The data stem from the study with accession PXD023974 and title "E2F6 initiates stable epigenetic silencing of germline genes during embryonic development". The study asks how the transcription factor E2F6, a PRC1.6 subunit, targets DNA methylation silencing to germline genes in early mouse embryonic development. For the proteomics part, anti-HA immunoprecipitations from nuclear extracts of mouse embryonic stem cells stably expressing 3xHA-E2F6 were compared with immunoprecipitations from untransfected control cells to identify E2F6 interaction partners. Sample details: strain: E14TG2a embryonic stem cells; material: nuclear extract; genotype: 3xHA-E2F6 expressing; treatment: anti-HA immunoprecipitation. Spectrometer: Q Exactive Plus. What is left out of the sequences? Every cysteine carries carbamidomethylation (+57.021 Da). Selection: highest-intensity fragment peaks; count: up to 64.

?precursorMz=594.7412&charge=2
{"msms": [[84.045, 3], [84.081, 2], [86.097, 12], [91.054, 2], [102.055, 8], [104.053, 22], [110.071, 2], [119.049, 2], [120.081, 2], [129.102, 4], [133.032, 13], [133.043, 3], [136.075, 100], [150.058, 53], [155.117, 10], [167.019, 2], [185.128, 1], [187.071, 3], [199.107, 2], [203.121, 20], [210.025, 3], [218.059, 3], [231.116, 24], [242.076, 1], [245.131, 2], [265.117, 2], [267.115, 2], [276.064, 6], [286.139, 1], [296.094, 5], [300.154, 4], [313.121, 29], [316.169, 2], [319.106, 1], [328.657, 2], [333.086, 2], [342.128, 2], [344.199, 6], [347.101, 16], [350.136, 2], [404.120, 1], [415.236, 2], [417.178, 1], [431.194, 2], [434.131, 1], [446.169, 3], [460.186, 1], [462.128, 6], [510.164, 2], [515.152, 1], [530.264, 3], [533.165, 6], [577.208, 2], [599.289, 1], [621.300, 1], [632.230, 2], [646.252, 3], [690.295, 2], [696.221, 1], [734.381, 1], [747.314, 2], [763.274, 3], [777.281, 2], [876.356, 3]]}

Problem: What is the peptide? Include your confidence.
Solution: VMIADCGEYM - 0.99

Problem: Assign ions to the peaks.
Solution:
84.045,E-H2O immonium
86.097,L/I immonium
102.055,E immonium
104.053,M immonium
133.043,C(cam) immonium
136.075,Y immonium
150.058,y1
185.128,int. IA
187.071,int. AD
203.121,a2
218.059,int. CG
231.116,b2
245.131,int. MI
276.064,int. DC
300.154,int. IAD
313.121,y2
316.169,int. MIA
333.086,int. DCG
344.199,b3
347.101,int. ADC
350.136,int. GEY
404.120,int. ADCG
415.236,b4
431.194,int. MIAD
460.186,int. IADC
462.128,int. DCGE
510.164,int. CGEY
530.264,b5
690.295,b6
747.314,b7
876.356,b8